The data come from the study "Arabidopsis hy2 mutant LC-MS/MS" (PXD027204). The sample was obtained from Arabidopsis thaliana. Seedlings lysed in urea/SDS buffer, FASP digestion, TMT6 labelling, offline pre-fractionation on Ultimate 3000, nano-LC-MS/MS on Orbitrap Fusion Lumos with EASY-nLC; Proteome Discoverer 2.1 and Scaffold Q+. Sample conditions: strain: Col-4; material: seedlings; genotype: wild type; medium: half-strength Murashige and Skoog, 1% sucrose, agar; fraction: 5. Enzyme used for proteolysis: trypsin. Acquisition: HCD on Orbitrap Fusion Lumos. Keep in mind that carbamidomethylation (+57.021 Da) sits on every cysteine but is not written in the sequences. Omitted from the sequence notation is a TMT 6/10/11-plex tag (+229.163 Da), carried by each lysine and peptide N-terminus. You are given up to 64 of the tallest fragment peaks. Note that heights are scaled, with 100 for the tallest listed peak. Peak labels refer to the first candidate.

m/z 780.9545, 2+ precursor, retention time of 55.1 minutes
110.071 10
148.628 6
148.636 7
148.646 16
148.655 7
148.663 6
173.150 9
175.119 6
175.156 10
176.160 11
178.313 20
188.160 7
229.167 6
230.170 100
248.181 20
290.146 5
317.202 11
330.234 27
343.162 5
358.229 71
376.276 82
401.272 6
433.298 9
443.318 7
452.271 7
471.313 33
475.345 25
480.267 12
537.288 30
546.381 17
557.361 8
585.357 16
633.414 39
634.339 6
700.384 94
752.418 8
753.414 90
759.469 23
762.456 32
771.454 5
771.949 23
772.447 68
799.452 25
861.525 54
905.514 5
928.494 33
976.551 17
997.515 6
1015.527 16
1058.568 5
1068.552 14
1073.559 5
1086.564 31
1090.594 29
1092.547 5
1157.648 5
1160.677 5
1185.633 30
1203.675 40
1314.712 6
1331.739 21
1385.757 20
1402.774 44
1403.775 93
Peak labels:
- intact tag, 230.170
- b4, 700.384
- y1, 376.276
- b1, 358.229
- parent-NH3++, 772.447
- y6, 861.525
- y9, 1203.675
- y4, 633.414
- b6, 928.494
- b2, 471.313
- y5, 762.456
- b8, 1086.564
- y8-NH3++, 537.288
- b9, 1185.633
- y8, 1090.594
- a1, 330.234
- y2, 475.345
- b5, 799.452
- parent-H2O++, 771.949
- y3, 546.381
- y7, 976.551
- b7, 1015.527
- b3, 585.357
- b8-H2O, 1068.552
- y7-NH3++, 480.267
- a3, 557.361
- a2, 443.318
- b7-H2O, 997.515
- y8-NH3, 1073.559
- a8, 1058.568
- a5, 771.454
- internal-LND, 343.162
Peptide: QLNDVESAVK (near certain, 99%)
Mods: only the fixed ones; Matched intensity: 66%; Bond coverage: 9 of 9; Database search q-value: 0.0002; Neutral mass: 1559.894 Da